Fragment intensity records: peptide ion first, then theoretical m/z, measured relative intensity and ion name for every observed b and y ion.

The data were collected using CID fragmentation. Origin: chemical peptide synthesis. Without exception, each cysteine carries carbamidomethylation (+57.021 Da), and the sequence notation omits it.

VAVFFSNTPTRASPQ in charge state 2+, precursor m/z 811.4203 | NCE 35
```
244.129 ... 2199 (y2)
270.181 ... 100 (b3)
331.161 ... 600 (y3)
402.198 ... 200 (y4)
417.250 ... 300 (b4)
486.249 ... 500 (y9++)
558.299 ... 600 (y5)
564.318 ... 600 (b5)
603.299 ... 300 (y11++)
646.343 ... 100 (b12++)
651.350 ... 500 (b6)
659.347 ... 200 (y6)
676.833 ... 2199 (y12++)
689.859 ... 300 (b13++)
726.367 ... 1200 (y13++)
738.386 ... 1000 (b14++)
756.400 ... 5898 (y7)
761.886 ... 100 (y14++)
765.393 ... 400 (b7)
857.448 ... 1600 (y8)
866.441 ... 1500 (b8)
971.490 ... 1999 (y9)
1058.522 ... 2600 (y10)
1064.541 ... 300 (b10)
1205.591 ... 1700 (y11)
1220.642 ... 1100 (b11)
1291.679 ... 1600 (b12)
1352.659 ... 400 (y12)
1378.711 ... 9999 (b13)
```